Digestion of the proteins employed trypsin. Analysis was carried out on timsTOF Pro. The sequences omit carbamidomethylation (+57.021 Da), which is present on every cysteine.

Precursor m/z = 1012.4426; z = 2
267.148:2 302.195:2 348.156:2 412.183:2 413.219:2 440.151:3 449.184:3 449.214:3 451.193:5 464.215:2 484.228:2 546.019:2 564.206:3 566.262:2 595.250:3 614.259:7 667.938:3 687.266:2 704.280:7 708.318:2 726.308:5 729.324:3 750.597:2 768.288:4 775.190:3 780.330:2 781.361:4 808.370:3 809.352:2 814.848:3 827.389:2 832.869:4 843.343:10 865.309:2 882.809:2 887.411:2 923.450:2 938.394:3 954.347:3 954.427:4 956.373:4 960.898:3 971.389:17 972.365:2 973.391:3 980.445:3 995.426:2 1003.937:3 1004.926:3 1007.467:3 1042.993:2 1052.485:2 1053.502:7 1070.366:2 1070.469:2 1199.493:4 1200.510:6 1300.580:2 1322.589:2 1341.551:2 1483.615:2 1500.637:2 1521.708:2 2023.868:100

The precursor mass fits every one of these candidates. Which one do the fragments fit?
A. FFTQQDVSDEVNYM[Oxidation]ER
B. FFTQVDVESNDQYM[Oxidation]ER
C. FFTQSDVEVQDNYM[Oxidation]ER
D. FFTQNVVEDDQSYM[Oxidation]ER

FFTQSDVEVQDNYM[Oxidation]ER, labeled C.

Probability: 99%
Peak assignments:
a2: 267.148
int YM[Oxidation]E: 440.151
y3: 451.193
int FTQS: 464.215
y4: 614.259
b6: 726.308
y13(2+): 814.848
y6: 843.343
y7-17: 954.347
b8: 954.427
y7: 971.389
parent-64(2+): 980.445
parent-17(2+): 1003.937
b9: 1053.502
y8: 1070.469
y9: 1199.493
y12-17: 1483.615
y12: 1500.637
parent: 2023.868